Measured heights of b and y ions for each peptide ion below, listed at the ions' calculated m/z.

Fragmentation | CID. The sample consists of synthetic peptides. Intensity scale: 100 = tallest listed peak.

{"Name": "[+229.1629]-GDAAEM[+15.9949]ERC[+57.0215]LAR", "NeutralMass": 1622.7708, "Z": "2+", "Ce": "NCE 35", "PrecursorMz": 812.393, "ions": [[359.24, 2, "y3"], [402.22, 39, "b2"], [402.71, 3, "y6++"], [473.26, 3, "b3"], [519.27, 9, "y4"], [544.29, 6, "b4"], [576.27, 2, "y9++"], [611.79, 100, "y10++"], [669.30, 6, "y11++"], [673.34, 25, "b5"], [675.37, 27, "y5"], [689.82, 2, "b10++"], [725.34, 16, "b11++"], [949.41, 19, "b7"], [951.45, 8, "y7"], [1105.51, 3, "b8"], [1222.57, 22, "y10"], [1378.63, 2, "b10"], [1449.67, 20, "b11"]]}

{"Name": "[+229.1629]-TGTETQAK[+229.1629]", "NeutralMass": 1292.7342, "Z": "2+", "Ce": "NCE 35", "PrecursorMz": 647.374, "ions": [[331.22, 22, "b1"], [376.28, 59, "y1"], [388.24, 14, "b2"], [447.31, 53, "y2"], [489.29, 30, "b3"], [575.37, 31, "y3"], [618.33, 85, "b4"], [676.42, 100, "y4"], [719.38, 25, "b5"], [805.46, 33, "y5"], [847.44, 38, "b6"], [906.51, 21, "y6"], [918.47, 48, "b7"], [963.53, 64, "y7"]]}

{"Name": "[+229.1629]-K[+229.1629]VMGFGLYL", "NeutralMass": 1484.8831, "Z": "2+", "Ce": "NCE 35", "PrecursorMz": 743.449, "ions": [[295.17, 2, "y2"], [408.25, 13, "y3"], [437.78, 3, "b4++"], [511.32, 7, "b5++"], [539.83, 25, "b6++"], [587.43, 5, "b1"], [596.37, 60, "b7++"], [612.34, 30, "y5"], [669.36, 3, "y6"], [677.90, 100, "b8++"], [686.50, 18, "b2"], [817.54, 3, "b3"], [874.56, 2, "b4"], [1021.63, 2, "b5"], [1078.65, 3, "b6"], [1191.73, 5, "b7"]]}

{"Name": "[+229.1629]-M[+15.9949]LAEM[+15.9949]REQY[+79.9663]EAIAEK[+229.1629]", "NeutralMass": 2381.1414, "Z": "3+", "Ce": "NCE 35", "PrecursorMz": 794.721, "ions": [[376.28, 2, "y1"], [505.32, 2, "y2"], [561.33, 1, "b3"], [576.36, 4, "y3"], [689.44, 2, "y4"], [690.37, 2, "b4"], [747.32, 1, "b9++"], [760.48, 1, "y5"], [773.38, 100, "y10++"], [811.84, 1, "b10++"], [847.36, 6, "b11++"], [903.90, 3, "b12++"], [911.42, 2, "y12++"], [939.42, 2, "b13++"], [1003.94, 1, "b14++"]]}

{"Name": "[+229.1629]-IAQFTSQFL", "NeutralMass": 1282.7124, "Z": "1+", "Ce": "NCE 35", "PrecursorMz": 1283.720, "ions": [[414.29, 5, "b2"], [494.26, 1, "y4"], [542.35, 18, "b3"], [689.42, 16, "b4"], [742.38, 2, "y6"], [790.47, 22, "b5"], [870.44, 2, "y7"], [877.50, 16, "b6"], [941.47, 3, "y8"], [1005.56, 62, "b7"], [1152.63, 100, "b8"]]}

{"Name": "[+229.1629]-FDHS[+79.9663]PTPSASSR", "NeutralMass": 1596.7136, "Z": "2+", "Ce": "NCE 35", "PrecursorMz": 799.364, "ions": [[262.15, 2, "y2"], [349.18, 6, "y3"], [377.24, 9, "b1"], [401.71, 1, "y8++"], [420.22, 6, "y4"], [492.27, 100, "b2"], [507.25, 2, "y5"], [553.73, 1, "y10++"], [589.76, 2, "b8++"], [604.30, 45, "y6"], [611.25, 11, "y11++"], [625.28, 2, "b9++"], [629.32, 16, "b3"], [668.79, 3, "b10++"], [705.35, 12, "y7"], [712.31, 5, "b11++"], [802.41, 8, "y8"], [969.40, 7, "y9"], [994.42, 3, "b6"], [1106.46, 48, "y10"], [1221.49, 4, "y11"], [1249.55, 2, "b9"], [1423.61, 3, "b11"]]}

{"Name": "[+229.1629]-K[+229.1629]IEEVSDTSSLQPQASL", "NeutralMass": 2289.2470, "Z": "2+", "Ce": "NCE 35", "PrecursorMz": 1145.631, "ions": [[515.28, 35, "y5"], [587.43, 4, "b1"], [643.34, 4, "y6"], [680.89, 1, "b8++"], [700.51, 2, "b2"], [724.41, 3, "b9++"], [756.43, 1, "y7"], [767.92, 6, "b10++"], [824.46, 6, "b11++"], [829.55, 5, "b3"], [843.46, 1, "y8"], [888.49, 100, "b12++"], [930.49, 1, "y9"], [937.02, 2, "b13++"], [958.60, 8, "b4"], [1001.05, 22, "b14++"], [1031.54, 4, "y10"], [1036.57, 36, "b15++"], [1057.67, 11, "b5"], [1080.08, 19, "b16++"], [1233.60, 1, "y12"], [1259.72, 22, "b7"], [1360.77, 6, "b8"], [1447.80, 4, "b9"], [1534.84, 4, "b10"], [1647.92, 17, "b11"], [1775.98, 87, "b12"]]}

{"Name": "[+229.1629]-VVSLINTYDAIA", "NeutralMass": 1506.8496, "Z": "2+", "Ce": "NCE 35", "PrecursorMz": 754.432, "ions": [[653.31, 100, "y6"], [741.51, 5, "b5"], [1305.73, 5, "b10"]]}

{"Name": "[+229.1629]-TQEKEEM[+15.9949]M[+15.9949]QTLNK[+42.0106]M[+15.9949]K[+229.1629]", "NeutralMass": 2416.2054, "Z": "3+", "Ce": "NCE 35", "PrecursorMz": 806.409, "ions": [[347.21, 8, "y3++"], [358.71, 5, "b4++"], [376.28, 54, "y1"], [404.23, 13, "y4++"], [423.23, 3, "b5++"], [459.28, 41, "b2"], [460.78, 16, "y5++"], [487.75, 7, "b6++"], [511.30, 10, "y6++"], [523.31, 92, "y2"], [561.27, 6, "b7++"], [575.33, 5, "y7++"], [588.32, 3, "b3"], [634.79, 9, "b8++"], [648.85, 13, "y8++"], [693.42, 71, "y3"], [698.82, 36, "b9++"], [716.41, 17, "b4"], [722.36, 26, "y9++"], [749.34, 61, "b10++"], [786.89, 10, "y10++"], [845.46, 29, "b5"], [851.41, 3, "y11++"], [862.91, 39, "b12++"], [920.54, 57, "y5"], [947.96, 100, "b13++"], [974.50, 22, "b6"], [1021.59, 69, "y6"], [1121.53, 15, "b7"], [1149.65, 7, "y7"], [1268.57, 7, "b8"], [1296.69, 3, "y8"], [1396.63, 8, "b9"], [1497.68, 3, "b10"], [1610.76, 4, "b11"], [1724.80, 2, "b12"]]}

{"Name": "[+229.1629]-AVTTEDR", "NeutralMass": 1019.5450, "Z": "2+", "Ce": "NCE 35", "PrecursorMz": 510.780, "ions": [[175.12, 24, "y1"], [290.15, 39, "y2"], [301.21, 5, "b1"], [360.68, 1, "y6++"], [400.28, 8, "b2"], [419.19, 1, "y3"], [501.32, 100, "b3"], [520.24, 2, "y4"], [602.37, 4, "b4"], [621.28, 2, "y5"], [720.35, 8, "y6"], [731.41, 50, "b5"], [846.44, 39, "b6"]]}

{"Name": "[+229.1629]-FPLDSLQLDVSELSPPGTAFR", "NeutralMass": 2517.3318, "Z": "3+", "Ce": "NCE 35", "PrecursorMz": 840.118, "ions": [[322.19, 1, "y2"], [373.20, 3, "y7++"], [377.24, 8, "b1"], [393.22, 2, "y3"], [416.72, 3, "y8++"], [473.26, 4, "y9++"], [474.29, 1, "b2"], [551.29, 2, "y5"], [581.30, 2, "y11++"], [587.38, 5, "b3"], [630.83, 4, "y12++"], [648.35, 5, "y6"], [688.35, 2, "y13++"], [702.40, 3, "b4"], [744.89, 8, "y14++"], [745.40, 100, "y7"], [789.43, 5, "b5"], [808.92, 17, "y15++"], [832.43, 14, "y8"], [865.46, 2, "y16++"], [902.52, 6, "b6"], [945.52, 7, "y9"], [966.49, 5, "y18++"], [1023.03, 3, "y19++"], [1030.58, 6, "b7"], [1071.56, 1, "y20++"], [1074.56, 2, "y10"], [1143.66, 6, "b8"], [1161.59, 3, "y11"], [1258.69, 5, "b9"], [1260.66, 1, "y12"], [1357.76, 8, "b10"], [1773.95, 1, "b14"]]}